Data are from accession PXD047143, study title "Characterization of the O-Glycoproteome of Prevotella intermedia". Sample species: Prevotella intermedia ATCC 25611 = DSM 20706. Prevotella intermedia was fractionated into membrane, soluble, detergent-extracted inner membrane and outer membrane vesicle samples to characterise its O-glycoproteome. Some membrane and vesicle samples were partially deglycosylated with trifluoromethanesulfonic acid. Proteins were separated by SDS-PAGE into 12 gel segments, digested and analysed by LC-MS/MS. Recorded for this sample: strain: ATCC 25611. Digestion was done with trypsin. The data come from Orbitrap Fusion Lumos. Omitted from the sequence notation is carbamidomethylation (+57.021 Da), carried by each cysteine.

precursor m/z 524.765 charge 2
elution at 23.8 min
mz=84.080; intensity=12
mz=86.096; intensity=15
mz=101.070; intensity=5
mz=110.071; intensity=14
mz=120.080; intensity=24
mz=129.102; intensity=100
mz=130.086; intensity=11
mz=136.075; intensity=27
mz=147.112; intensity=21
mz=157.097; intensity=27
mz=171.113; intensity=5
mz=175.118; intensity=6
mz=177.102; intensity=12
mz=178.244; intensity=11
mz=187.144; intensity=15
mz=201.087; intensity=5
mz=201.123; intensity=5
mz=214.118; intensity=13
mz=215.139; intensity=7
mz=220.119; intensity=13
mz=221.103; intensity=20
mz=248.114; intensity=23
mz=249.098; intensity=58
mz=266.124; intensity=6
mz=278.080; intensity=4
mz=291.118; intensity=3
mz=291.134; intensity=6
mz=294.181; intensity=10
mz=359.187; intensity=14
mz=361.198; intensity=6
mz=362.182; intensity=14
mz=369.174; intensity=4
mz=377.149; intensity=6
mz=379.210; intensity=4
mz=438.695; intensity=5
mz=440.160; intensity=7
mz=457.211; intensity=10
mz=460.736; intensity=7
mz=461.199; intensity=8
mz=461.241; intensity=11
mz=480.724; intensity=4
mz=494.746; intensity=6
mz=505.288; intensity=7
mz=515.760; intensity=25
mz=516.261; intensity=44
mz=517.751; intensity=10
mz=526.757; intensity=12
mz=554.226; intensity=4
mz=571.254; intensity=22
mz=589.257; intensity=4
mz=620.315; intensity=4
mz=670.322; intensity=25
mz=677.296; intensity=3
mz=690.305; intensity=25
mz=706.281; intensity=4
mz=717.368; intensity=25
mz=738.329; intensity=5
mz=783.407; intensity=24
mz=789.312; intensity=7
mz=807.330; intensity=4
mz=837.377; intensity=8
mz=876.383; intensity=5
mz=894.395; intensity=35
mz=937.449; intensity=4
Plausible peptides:
1. QHIVNM[+31.9898]FK - highly likely
Mods: dioxidation on M6
Molecular formula: C46H73N13O13S
Monoisotopic mass: 1047.5172 Da
Share of listed intensity explained: 53%
Bond coverage: 7 of 7
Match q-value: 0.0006
Order not shown by the fragments: none
Fragment ions:
  129.102 y1-H2O
  249.098 b2-NH3
  670.322 y5
  515.760 precursor-H2O²⁺
  783.407 y6
  120.080 imm F
  248.114 b2-H2O
  571.254 y4
  147.112 y1
  86.096 imm L/I
  362.182 b3-NH3
  110.071 imm H
  214.118 int. VN
  84.080 imm K-NH3
  130.086 y1-NH3
  457.211 y3
  294.181 y2
  460.736 y7²⁺
  266.124 b2
  377.149 int. VNM[+31.9898]
  361.198 b3-H2O
  101.070 a1
  738.329 b6-NH3
  278.080 int. NM[+31.9898]
  369.174 b6-H2O²⁺
  554.226 y4-NH3
  379.210 b3